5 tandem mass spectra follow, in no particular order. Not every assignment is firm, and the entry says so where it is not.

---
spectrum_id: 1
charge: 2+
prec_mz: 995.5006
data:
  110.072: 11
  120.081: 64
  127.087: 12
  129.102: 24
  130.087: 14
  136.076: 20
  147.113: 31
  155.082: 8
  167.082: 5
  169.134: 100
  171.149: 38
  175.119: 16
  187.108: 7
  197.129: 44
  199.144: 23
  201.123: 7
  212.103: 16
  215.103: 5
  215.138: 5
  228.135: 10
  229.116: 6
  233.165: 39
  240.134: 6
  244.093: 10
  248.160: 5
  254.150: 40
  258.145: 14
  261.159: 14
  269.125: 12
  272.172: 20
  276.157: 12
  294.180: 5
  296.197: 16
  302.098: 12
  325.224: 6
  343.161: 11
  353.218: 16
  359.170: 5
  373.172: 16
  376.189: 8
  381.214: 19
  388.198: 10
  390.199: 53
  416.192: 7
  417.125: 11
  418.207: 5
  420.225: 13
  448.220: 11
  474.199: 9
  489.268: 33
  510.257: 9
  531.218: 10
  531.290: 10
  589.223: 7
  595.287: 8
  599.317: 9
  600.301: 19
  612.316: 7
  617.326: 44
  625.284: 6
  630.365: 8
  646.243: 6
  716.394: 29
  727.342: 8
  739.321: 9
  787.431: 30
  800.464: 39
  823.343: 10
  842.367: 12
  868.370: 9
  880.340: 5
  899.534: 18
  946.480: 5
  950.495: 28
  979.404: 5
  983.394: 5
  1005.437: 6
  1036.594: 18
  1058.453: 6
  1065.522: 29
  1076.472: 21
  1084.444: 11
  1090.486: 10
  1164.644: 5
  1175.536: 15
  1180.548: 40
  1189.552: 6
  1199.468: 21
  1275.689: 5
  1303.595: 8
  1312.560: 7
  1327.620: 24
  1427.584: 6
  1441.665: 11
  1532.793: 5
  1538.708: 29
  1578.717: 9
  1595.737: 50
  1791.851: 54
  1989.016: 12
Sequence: VVPVGPNFDDYAVQVNEK
Confidence in the match: almost certain
Modified residues: none | Chemical formula: C90H136N22O29 | Calculated mass: 1988.9844 Da | Intensity explained: 65% | From protein: threonine--tRNA ligase (LOC118265931, A0A9R0DP05) | Location: 624-641 | Precursor neutral mass: 1988.987 Da | Peptide ends: one end was not made by the enzyme
Marked peaks: 169.13 (int. VP-28); 120.08 (immonium F); 1791.85 (y16); 390.20 (y3); 1595.74 (y14); 197.13 (int. VP); 617.33 (y5); 254.15 (int. PVG); 1180.55 (y10); 171.15 (a2); 489.27 (y4); 147.11 (y1); 787.43 (y7); 716.39 (y6); 1538.71 (y13); 1065.52 (y9); 950.50 (y8); 129.10 (y1-18); 1327.62 (y11); 199.14 (b2); 136.08 (immonium Y); 600.30 (y5-17); 373.17 (y3-17); 212.10 (int. PN); 353.22 (int. VPVG); 296.20 (b3); 258.15 (y2-18); 130.09 (y1-17); 269.13 (int. GPN); 276.16 (y2); 127.09 (int. GP-28); 1441.67 (y12); 343.16 (int. VNE); 244.09 (int. NE); 228.14 (int. VQ); 1578.72 (y14-17); 474.20 (int. PNFD); 599.32 (y5-18); 155.08 (int. GP); 589.22 (int. PNFDD); 612.32 (int. PVGPNF); 416.19 (int. GPNF); 359.17 (int. PNF)

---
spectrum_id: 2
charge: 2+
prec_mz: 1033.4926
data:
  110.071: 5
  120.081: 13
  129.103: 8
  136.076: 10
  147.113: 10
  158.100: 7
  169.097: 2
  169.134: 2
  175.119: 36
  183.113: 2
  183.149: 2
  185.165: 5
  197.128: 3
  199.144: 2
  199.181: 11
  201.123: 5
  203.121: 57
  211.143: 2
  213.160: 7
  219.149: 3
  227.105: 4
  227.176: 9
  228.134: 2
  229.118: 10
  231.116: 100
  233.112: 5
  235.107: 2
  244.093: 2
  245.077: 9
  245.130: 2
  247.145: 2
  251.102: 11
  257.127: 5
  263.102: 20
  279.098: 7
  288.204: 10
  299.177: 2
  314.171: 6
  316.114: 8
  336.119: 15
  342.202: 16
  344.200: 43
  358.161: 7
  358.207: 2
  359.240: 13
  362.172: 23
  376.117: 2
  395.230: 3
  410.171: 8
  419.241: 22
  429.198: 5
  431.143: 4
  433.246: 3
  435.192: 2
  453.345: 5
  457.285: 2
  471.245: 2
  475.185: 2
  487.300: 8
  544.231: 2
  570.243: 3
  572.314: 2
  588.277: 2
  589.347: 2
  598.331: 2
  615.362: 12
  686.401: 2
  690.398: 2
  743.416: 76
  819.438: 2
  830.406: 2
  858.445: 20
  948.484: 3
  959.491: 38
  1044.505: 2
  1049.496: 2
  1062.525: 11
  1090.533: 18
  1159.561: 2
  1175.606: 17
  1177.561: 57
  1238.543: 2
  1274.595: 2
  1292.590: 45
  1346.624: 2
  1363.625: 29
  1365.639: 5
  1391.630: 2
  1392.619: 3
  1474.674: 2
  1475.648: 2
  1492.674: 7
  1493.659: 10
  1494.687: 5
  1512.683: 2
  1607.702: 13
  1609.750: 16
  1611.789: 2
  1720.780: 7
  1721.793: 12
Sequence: MVILDEADSMTDGAQQALR at M+2
Confidence in the match: almost certain
Modified residues: none | Chemical formula: C84H142N24O32S2 | Calculated mass: 2062.9663 Da | Intensity explained: 69% | Precursor neutral mass: 2064.971 Da (M+2 peak)
Marked peaks: 231.12 (b2); 743.42 (y7); 203.12 (a2); 1177.56 (y11); 1292.59 (y12); 344.20 (b3); 959.49 (y9); 175.12 (y1); 1363.63 (y13); 858.45 (y8); 1090.53 (y10); 342.20 (int. ILD); 359.24 (y3); 1607.70 (y15); 1721.79 (y16 M+1); 615.36 (y5); 199.18 (int. IL-28); 288.20 (y2); 229.12 (int. LD); 245.08 (int. DE); 227.18 (int. IL); 316.11 (int. DEA); 487.30 (y4); 1720.78 (y16); 1492.67 (y14); 358.16 (int. LDE); 213.16 (int. VI); 201.12 (int. LD-28); 429.20 (int. LDEA); 257.13 (int. QQ); 185.17 (int. VI-28); 431.14 (int. DEAD); 244.09 (int. DGA); 1159.56 (y11-18); 471.25 (y9-18^2); 686.40 (y6); 598.33 (y5-17); 1475.65 (y14-17); 1474.67 (y14-18); 572.31 (b5); 457.29 (b4)

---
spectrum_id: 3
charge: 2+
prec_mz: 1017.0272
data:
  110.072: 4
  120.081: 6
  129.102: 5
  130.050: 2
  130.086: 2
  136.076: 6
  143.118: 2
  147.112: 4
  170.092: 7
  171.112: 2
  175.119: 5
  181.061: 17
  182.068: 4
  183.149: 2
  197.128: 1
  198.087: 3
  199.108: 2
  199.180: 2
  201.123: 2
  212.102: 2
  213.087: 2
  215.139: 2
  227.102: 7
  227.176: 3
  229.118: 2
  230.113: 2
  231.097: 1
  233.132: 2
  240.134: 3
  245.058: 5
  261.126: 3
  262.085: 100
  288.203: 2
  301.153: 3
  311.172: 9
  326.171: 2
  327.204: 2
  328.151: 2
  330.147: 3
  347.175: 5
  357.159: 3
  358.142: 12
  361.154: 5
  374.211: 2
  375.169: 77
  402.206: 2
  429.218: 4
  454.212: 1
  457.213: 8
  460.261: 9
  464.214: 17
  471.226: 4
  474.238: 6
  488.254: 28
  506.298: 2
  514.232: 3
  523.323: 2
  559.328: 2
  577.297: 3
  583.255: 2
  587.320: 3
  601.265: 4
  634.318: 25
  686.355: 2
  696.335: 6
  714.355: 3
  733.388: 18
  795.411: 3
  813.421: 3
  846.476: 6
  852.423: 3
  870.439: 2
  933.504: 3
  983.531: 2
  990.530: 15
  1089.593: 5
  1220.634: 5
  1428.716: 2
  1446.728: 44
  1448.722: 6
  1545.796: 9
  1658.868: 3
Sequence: NM[Oxidation]IIVPEMVGSIVGIYN[Ammonia-loss]GK
Confidence in the match: more likely than not
Precursor neutral mass: 2032.040 Da
Marked peaks: 262.09 (b2); 375.17 (b3); 1446.73 (y14); 488.25 (b4); 634.32 (y6); 733.39 (y7); 464.21 (y4); 990.53 (y10); 358.14 (b3-17); 1545.80 (y15); 460.26 (a4); 311.17 (b3-64); 457.21 (int. VPEM); 227.10 (int. PE); 136.08 (immonium Y); 846.48 (y8); 347.18 (a3); 1220.63 (y12); 1089.59 (y11); 245.06 (b2-17); 129.10 (y1-18); 147.11 (y1); 601.27 (int. PEMVGS); 471.23 (b4-17); 813.42 (b7); 933.50 (y9); 227.18 (int. II); 587.32 (b5); 261.13 (int. M[Oxidation]I); 795.41 (b7-18); 514.23 (int. PEMVG); 198.09 (b2-64); 577.30 (y5); 1658.87 (y16); 301.15 (y3); 357.16 (b3-18); 201.12 (int. SI); 143.12 (int. GI-28); 374.21 (int. M[Oxidation]II); 171.11 (int. GI); 199.18 (int. II-28); 233.13 (int. M[Oxidation]I-28); 559.33 (a5); 326.17 (int. VPE); 523.32 (b5-64); 130.09 (y1-17); 199.11 (int. PE-28); 1428.72 (y14-18); 197.13 (int. VP)

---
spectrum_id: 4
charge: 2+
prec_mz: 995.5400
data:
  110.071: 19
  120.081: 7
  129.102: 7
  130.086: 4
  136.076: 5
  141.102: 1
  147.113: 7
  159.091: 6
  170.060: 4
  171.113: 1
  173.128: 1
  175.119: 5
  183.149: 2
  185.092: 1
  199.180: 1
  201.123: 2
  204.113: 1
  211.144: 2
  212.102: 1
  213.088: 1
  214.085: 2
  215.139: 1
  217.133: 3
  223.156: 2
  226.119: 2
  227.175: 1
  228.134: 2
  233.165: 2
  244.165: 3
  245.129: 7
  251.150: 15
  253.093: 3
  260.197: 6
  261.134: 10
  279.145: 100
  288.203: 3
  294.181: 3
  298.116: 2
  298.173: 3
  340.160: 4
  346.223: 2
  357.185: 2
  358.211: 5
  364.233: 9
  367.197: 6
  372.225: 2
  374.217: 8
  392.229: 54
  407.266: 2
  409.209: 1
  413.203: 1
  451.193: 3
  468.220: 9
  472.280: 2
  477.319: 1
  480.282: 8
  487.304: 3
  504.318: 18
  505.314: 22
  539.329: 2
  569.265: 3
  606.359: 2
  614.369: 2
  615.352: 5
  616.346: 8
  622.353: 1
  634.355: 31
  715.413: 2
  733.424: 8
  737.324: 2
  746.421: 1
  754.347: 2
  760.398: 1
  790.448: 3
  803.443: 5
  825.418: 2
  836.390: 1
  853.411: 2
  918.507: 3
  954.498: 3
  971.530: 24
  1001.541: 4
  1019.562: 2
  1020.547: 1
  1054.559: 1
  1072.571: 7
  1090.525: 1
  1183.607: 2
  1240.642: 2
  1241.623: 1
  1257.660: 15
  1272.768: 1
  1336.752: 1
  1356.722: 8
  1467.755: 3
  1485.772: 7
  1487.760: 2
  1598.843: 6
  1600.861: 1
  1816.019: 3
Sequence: [Formyl]-LHIIEVGQTPAGNQPFLK
Confidence in the match: highly likely
Modified residues: formylation on the N-terminus | Chemical formula: C91H144N24O26 | Calculated mass: 1989.0684 Da | Intensity explained: 80% | Precursor neutral mass: 1989.065 Da
Marked peaks: 279.15 (b2); 392.23 (b3); 634.36 (b5); 971.53 (y9); 505.31 (b4); 110.07 (immonium H); 504.32 (y4); 1257.66 (y12); 251.15 (a2); 261.13 (b2-18); 468.22 (int. PAGNQ); 364.23 (a3); 374.22 (b3-18); 1356.72 (y13); 733.42 (b6); 616.35 (b5-18); 1072.57 (y10); 147.11 (y1); 120.08 (immonium F); 1485.77 (y14); 129.10 (y1-18); 245.13 (int. PF); 260.20 (y2); 1598.84 (y15); 358.21 (int. PFL); 803.44 (y7); 615.35 (y5-17); 130.09 (y1-17); 340.16 (int. NQP); 1001.54 (b9-18); 487.30 (b4-18); 954.50 (y9-17); 790.45 (b7); 217.13 (int. PF-28); 1467.76 (y14-18); 918.51 (b8); 1019.56 (b9); 226.12 (int. QP); 1240.64 (y12-17); 715.41 (b6-18); 1183.61 (y11-17); 606.36 (a5); 407.27 (y3); 199.18 (int. II-28); 227.18 (int. II); 477.32 (a4); 1054.56 (y10-18); 746.42 (y6)

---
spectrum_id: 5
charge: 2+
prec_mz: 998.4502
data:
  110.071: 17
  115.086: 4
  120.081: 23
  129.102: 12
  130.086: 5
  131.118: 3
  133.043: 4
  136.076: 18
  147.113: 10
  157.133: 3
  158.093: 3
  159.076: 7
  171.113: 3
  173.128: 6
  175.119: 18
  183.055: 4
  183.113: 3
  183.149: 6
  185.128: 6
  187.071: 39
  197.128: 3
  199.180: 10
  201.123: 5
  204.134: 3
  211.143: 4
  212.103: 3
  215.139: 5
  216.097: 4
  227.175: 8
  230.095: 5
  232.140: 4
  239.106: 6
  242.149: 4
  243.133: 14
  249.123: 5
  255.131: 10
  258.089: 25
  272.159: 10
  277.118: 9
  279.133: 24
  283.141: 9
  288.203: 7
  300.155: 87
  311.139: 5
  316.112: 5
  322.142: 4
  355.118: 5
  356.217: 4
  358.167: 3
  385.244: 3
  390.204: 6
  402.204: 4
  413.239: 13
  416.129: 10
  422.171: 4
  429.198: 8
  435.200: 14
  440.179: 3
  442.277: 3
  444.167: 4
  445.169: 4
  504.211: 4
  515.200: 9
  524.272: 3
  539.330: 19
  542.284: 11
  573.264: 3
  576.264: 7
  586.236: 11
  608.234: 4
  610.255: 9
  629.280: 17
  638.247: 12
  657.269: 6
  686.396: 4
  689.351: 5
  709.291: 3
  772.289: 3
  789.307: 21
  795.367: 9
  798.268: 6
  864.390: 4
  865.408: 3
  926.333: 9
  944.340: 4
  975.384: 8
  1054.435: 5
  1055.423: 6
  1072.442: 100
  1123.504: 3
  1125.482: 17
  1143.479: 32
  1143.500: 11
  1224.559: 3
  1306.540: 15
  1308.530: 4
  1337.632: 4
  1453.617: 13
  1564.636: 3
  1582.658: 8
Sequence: DALIEFYAPWC[Carbamidomethyl]GHC[Carbamidomethyl]QK at M+1
Confidence in the match: almost certain
Modified residues: carbamidomethylation on C11 and carbamidomethylation on C14 | Chemical formula: C90H127N23O25S2 | Calculated mass: 1993.8815 Da | Intensity explained: 63% | Precursor neutral mass: 1994.886 Da (M+1 peak)
Marked peaks: 1072.44 (y8); 300.16 (b3); 187.07 (b2); 1143.48 (y9); 120.08 (immonium F); 789.31 (y6); 136.08 (immonium Y); 110.07 (immonium H); 629.28 (y5); 1306.54 (y10); 243.13 (int. IE); 435.20 (y3); 413.24 (b4); 1453.62 (y11); 638.25 (int. PWC[Carbamidomethyl]GH); 129.10 (y1-18); 542.28 (b5); 199.18 (int. LI-28); 147.11 (y1); 272.16 (a3); 277.12 (int. EF); 283.14 (int. FY-28); 1582.66 (y12); 227.18 (int. LI); 975.38 (y7); 159.08 (a2); 185.13 (int. AL); 390.20 (int. IEF); 1055.42 (y8-17); 355.12 (int. C[Carbamidomethyl]GH); 311.14 (int. FY); 130.09 (y1-17); 689.35 (b6); 215.14 (int. IE-28); 249.12 (int. EF-28); 133.04 (immonium C(cam)); 356.22 (int. LIE); 444.17 (int. PWC[Carbamidomethyl]); 422.17 (int. EFY-18); 1564.64 (y12-18); 157.13 (int. AL-28); 772.29 (y6-17); 385.24 (a4); 524.27 (b5-18); 440.18 (int. EFY)

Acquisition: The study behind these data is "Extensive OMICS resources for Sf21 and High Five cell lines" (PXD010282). The study's record names Spodoptera frugiperda and Trichoplusia ni. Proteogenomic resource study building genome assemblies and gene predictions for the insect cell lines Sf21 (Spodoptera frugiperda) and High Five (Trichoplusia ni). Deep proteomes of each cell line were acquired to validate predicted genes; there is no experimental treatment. Digestion: trypsin. These are deconvoluted peaks, so an ion of higher charge, the precursor included, can appear at its 1+ m/z.